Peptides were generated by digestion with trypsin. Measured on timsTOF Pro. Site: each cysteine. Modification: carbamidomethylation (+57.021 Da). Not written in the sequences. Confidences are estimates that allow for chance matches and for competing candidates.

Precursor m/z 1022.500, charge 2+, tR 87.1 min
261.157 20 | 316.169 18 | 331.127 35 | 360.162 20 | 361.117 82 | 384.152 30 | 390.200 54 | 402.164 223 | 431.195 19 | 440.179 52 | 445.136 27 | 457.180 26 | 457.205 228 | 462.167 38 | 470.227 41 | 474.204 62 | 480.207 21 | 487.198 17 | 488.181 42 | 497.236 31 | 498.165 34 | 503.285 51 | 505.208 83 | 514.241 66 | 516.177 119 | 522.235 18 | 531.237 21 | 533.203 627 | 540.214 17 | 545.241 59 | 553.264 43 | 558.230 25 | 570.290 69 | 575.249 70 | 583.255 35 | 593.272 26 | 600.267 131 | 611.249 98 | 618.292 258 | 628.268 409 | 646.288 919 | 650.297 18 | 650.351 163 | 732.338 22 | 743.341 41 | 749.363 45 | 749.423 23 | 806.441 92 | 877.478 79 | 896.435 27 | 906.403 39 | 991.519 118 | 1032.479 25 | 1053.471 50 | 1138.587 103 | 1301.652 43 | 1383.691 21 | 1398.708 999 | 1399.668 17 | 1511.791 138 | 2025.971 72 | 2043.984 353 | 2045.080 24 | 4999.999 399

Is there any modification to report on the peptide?
Negative.

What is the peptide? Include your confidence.
ATNDMIPYFNAGVFLENK
Confidence: secure
Next best: -

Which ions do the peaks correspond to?
ion	m/z
y2	261.157
internal-TND	331.127
internal-DMI	360.162
internal-NDM	361.117
b4-H2O	384.152
y3	390.200
b4	402.164
internal-TNDM	462.167
internal-NDMI	474.204
y4	503.285
a5	505.208
b5-NH3	516.177
internal-PYFN	522.235
b5	533.203
internal-PYFNA	593.272
a6	618.292
b6	646.288
internal-PYFNAG	650.297
y5	650.351
b7	743.341
y6	749.423
y7	806.441
y8	877.478
b8	906.403
y9	991.519
b9	1053.471
y10	1138.587
y11	1301.652
y12	1398.708
y13	1511.791
p	2043.984